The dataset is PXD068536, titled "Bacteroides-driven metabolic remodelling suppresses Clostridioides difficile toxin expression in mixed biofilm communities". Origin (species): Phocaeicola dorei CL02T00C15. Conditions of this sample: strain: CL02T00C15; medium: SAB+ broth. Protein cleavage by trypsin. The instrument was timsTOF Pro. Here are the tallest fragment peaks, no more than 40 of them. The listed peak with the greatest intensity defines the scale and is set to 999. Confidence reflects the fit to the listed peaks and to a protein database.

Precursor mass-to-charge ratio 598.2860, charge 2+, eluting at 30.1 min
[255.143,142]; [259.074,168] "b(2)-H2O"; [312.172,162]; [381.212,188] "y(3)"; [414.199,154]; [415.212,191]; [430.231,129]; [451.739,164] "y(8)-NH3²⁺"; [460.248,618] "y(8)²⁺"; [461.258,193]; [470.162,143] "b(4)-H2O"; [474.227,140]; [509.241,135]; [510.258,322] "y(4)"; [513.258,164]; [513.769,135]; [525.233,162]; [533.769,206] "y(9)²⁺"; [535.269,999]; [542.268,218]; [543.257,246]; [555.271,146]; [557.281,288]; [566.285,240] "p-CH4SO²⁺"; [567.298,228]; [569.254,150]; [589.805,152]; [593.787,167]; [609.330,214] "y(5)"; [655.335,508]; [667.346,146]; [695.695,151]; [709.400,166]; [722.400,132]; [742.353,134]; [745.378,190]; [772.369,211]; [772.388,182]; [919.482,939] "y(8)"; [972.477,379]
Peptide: EM[Oxidation]PNVVEAYK
Posterior probability: 0.99
Formula: C52H82N12O18S
Theoretical neutral mass: 1194.5591 Da
Matched intensity: 33%
Backbone bonds with an ion: 5 of 9
Measured neutral mass: 1194.557 Da
Stretches of unproven order: P3-V5, A8-K10